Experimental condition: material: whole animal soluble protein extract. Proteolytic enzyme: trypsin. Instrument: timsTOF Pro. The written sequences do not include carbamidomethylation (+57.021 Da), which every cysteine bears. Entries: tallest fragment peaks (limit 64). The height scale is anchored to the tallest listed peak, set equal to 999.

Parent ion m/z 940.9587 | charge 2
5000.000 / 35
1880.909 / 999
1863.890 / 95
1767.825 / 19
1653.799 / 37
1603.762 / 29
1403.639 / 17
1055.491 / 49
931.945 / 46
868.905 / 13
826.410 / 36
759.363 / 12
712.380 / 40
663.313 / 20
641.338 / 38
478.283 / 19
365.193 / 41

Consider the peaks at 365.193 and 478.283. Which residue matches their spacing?
The spacing comes out at 113.090. That corresponds to leucine or isoleucine (L/I), residue mass 113.084.

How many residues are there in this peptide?
17 residues in total.

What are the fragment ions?
- b3, 365.193
- b4, 478.283
- b5, 641.338
- y6, 663.313
- b6, 712.380
- b7, 826.410
- precursor-H2O^2+, 931.945
- y10, 1055.491
- y13, 1403.639
- b15, 1603.762
- y15, 1653.799
- y16, 1767.825
- precursor, 1880.909

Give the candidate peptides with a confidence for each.
INHLYANPASHQEGAMK
How sure: firm, 99%